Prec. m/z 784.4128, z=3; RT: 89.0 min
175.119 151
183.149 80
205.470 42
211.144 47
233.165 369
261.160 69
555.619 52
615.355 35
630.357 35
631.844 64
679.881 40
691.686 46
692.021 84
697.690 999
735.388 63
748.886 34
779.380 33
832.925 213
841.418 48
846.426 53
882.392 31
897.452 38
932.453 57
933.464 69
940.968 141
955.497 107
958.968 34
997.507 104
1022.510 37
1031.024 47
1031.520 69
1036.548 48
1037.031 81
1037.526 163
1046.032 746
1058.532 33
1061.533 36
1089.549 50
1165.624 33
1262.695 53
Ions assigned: -
Leading candidate: no peptide assigned
Precursor neutral mass: 2350.217 Da

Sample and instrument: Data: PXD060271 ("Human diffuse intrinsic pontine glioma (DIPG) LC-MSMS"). organism=Homo sapiens. The protein sample was treated with trypsin for digestion. Instrument and fragmentation method: Q Exactive HF, HCD.